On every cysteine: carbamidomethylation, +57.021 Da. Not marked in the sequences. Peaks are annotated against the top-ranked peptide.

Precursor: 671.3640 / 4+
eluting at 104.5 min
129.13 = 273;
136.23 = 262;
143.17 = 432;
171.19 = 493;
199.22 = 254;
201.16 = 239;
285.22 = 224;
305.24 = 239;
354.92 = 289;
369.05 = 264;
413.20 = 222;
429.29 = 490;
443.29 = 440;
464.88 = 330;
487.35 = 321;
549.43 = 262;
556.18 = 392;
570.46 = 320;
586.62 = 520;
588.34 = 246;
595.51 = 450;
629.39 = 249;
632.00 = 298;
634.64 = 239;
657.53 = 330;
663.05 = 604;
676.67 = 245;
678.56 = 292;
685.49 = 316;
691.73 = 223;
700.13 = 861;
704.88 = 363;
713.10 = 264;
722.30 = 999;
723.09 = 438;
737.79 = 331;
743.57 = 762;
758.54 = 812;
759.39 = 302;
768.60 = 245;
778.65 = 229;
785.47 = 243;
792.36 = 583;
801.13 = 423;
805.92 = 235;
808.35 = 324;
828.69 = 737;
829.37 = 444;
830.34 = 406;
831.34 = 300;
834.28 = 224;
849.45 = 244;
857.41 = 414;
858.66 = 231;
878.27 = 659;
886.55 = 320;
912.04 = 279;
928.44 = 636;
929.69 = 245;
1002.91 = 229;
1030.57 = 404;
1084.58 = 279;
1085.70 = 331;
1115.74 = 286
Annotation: none
Putative peptide: no peptide assigned
Precursor neutral mass: 2681.427 Da

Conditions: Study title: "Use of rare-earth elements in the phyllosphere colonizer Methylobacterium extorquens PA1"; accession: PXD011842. Derived from Methylorubrum extorquens PA1. Recorded for this sample: strain: PA1; material: bacterial cells. The proteins were cleaved with trypsin. Fragmentation by HCD; spectra measured on Orbitrap Fusion. Fragment tolerance: 0.5 m/z.